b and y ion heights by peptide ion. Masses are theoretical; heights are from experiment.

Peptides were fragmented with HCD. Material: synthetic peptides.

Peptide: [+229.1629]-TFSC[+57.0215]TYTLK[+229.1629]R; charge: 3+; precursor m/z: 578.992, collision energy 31
175.119:80 y1+; 266.692:6 y2++; 323.234:6 y3++; 331.218:21 b1+; 373.758:9 y4++; 455.290:12 y5++; 478.286:11 b2+; 505.813:8 y6++
532.377:3 y2+; 565.318:38 b3+; 585.829:7 y7++; 629.345:18 y8++; 645.461:4 y3+; 702.879:52 y9++; 725.349:19 b4+; 780.928:100 b9++
826.397:47 b5+; 909.572:4 y5+; 989.460:13 b6+; 1010.620:4 y6+; 1090.508:12 b7+; 1170.650:2 y7+; 1203.592:3 b8+; 1257.682:3 y8+
1404.751:4 y9+

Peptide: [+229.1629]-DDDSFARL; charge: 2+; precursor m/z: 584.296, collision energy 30
132.102:5 y1+; 288.203:3 y2+; 345.197:15 b1+; 359.240:4 y3+; 460.224:34 b2+; 518.748:56 b7++; 575.251:100 b3+; 593.341:87 y5+
662.283:21 b4+; 708.367:25 y6+; 809.352:26 b5+; 823.394:12 y7+; 880.389:21 b6+

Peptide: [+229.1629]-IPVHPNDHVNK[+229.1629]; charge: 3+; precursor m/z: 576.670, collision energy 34
338.721:13 b4++; 343.254:66 b1+; 363.727:24 y4++; 376.276:16 y1+; 387.247:1 b5++; 421.240:8 y5++; 440.307:6 b2+; 444.269:9 b6++
478.262:7 y6++; 490.319:78 y2+; 501.782:34 b7++; 526.788:100 y7++; 539.375:46 b3+; 570.312:28 b8++; 589.387:45 y3+; 595.317:9 y8++
619.846:8 b9++; 644.852:1 y9++; 676.434:56 b4+; 676.867:2 b10++; 693.378:24 y10++; 726.446:22 y4+; 841.473:7 y5+; 887.530:1 b6+
955.516:4 y6+; 1002.557:5 b7+; 1052.569:10 y7+

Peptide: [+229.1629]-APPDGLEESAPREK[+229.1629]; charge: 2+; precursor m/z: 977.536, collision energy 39
301.207:84 b1+; 376.276:15 y1+; 398.260:9 b2+; 505.318:6 y2+; 610.340:28 b4+; 672.870:26 y10++; 730.383:5 y11++; 758.472:14 y4+
778.910:37 y12++; 827.436:100 y13++; 829.509:7 y5+; 916.541:17 y6+; 1045.584:14 y7+; 1174.627:5 y8+; 1344.732:32 y10+; 1459.759:5 y11+
1556.812:6 y12+; 1653.865:11 y13+

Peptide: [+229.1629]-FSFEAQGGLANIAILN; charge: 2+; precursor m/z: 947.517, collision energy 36
133.061:18 y1+; 246.145:24 y2+; 359.229:2 y3+; 377.239:11 b1+; 464.271:8 b2+; 611.339:18 b3+; 740.382:54 b4+; 811.419:45 b5+
939.477:53 b6+; 996.499:16 b7+; 1053.520:100 b8+; 1166.604:28 b9+; 1237.641:17 b10+; 1351.684:20 b11+; 1464.768:3 b12+

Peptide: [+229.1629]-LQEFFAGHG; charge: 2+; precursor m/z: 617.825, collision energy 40
213.098:71 y2+; 270.120:23 y3+; 341.157:10 y4+; 343.254:32 b1+; 471.313:33 b2+; 488.225:3 y5+; 600.355:100 b3+; 635.294:1 y6+
747.424:62 b4+; 894.492:31 b5+; 965.529:16 b6+; 1022.551:14 b7+